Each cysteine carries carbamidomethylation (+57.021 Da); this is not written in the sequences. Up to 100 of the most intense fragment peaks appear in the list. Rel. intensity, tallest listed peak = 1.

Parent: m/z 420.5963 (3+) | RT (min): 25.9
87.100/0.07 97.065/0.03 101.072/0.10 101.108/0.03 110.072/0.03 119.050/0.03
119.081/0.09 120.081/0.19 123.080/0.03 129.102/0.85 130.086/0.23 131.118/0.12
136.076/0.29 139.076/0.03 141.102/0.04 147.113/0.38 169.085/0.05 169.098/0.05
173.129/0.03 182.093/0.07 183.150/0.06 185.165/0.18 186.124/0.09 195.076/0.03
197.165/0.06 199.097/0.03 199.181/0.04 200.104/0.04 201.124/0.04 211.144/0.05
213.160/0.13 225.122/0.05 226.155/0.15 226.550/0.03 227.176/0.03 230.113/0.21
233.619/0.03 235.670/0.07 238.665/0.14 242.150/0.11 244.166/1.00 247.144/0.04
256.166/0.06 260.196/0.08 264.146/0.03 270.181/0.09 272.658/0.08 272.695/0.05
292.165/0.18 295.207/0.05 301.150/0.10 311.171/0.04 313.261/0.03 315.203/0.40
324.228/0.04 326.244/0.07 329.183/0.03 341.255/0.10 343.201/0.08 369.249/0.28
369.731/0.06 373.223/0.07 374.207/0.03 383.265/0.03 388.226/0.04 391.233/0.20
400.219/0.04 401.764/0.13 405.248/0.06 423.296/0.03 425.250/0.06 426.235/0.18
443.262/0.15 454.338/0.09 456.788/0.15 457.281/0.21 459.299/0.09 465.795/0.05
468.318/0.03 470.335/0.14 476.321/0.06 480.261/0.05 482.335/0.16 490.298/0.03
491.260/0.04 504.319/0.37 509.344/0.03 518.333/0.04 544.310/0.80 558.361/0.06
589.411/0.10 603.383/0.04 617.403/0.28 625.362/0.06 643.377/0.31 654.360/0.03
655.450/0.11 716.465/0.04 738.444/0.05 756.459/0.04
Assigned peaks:
147.113: y1+ +K
244.166: y2+ +P
315.203: y3+ +A
443.262: y4+ +Q
544.310: y5+ +T
272.658: y5++
643.377: y6+ +V
756.459: y7+ +L
292.165: b2+ +YK
391.233: b3+ +V
504.319: b4+ +I
617.403: b5+ +L
716.465: b6+ +V
129.102: y1-H2O+
130.086: y1-NH3+
226.155: y2-H2O+
425.250: y4-H2O+
426.235: y4-NH3+
264.146: y5-NH3++
625.362: y6-H2O+
738.444: y7-H2O+
369.731: y7-H2O++
373.223: b3-H2O+
374.207: b3-NH3+
476.321: a4+
589.411: a5+
141.102: int. AP-CO
169.098: int. AP
173.129: int. VT-CO
185.165: int. VI-CO
199.181: int. IL-CO
200.104: int. QA
201.124: int. VT
213.160: int. VI
227.176: int. IL
230.113: int. TQ
301.150: int. TQA
311.171: int. VTQ-H2O
326.244: int. VIL
329.183: int. VTQ
341.255: int. KVI
400.219: int. VTQA
454.338: int. KVIL
101.072: imm. Q
101.108: imm. K
136.076: imm. Y
First choice: YKVILVTQAPK
Conf.: confident, 99%
Runners-up: none
Mods: none | Molecular formula: C60H102N14O15 | Calculated mass: 1258.7649 Da | Backbone bonds with an ion: 9 of 10 | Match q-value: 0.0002 | Source protein: Uncharacterized protein (ANACAC_01344, B0MCQ2) | Organism: Anaerostipes caccae | Order not shown by the fragments: Y1-K2

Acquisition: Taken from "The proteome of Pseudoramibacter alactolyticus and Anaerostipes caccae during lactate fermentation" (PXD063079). Species listed for the study: Anaerostipes caccae and Pseudoramibacter alactolyticus. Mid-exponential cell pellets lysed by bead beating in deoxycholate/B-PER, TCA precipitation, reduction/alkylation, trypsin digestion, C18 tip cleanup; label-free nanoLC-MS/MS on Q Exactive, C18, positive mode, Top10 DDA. Sample details: material: cells; time: mid-exponential phase. Proteins were subjected to digestion with trypsin. Fragmentation by HCD; spectra measured on Q Exactive.